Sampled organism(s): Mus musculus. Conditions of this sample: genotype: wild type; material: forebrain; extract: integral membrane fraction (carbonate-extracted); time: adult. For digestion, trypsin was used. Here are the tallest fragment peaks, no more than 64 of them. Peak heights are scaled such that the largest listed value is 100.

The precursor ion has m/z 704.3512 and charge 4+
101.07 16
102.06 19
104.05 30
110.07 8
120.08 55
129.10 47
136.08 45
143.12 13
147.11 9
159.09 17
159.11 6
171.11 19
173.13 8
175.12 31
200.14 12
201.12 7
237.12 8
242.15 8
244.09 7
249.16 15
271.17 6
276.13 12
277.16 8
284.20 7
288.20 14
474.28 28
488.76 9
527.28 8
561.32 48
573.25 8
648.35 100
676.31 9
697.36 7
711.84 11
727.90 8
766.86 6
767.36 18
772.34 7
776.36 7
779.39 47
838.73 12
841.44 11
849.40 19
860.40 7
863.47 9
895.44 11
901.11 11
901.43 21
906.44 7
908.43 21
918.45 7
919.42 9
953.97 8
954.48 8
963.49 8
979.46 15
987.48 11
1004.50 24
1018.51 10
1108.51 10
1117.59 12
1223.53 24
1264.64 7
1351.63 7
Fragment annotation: y1 +R = 175.12, y2 +L = 288.20, y3 +W = 474.28, y4 +S = 561.32, y5 +S = 648.35, y6 +M = 779.39, y7 +E = 908.43, y8 +A = 979.46, y9 +E = 1108.51, y10 +D = 1223.53, y11 +K = 1351.63, y11(2+) = 676.31, y12(2+) +A = 711.84, y14(2+) +FQ = 849.40, y16(2+) +YL = 987.48, y23(3+) = 901.11, b2 +LG = 171.11, b3 +L = 284.20, b5 +QD = 527.28, b8 +GKE = 841.44, b9 +Y = 1004.50, b10 +L = 1117.59, b11 +F = 1264.64, b16(2+) = 918.45, b17(2+) +A = 953.97, b18(2+) +E = 1018.51, y2-NH3 = 271.17, y13-H2O(2+) = 766.86, y13-NH3(2+) = 767.36, a2 = 143.12, internal-AK = 200.14, internal-LQ = 242.15, internal-QD = 244.09, internal-YL-CO = 249.16, internal-FQ = 276.13, internal-YL = 277.16, Imm-Q = 101.07, Imm-E = 102.06, Imm-M = 104.05, Imm-F = 120.08, Imm-Y = 136.08, Imm-W = 159.09
Candidate: LGLQDGKEYLFQAKDEAEMSSWLR (0.99)
Mods: none
Elemental formula: C125H192N32O40S
Calculated monoisotopic mass: 2813.3694 Da
Matched intensity: 78%
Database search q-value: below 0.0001
Taxon: Mus musculus
Precursor neutral mass: 2813.376 Da
Order taken from the database: Q4-D5, G6-E8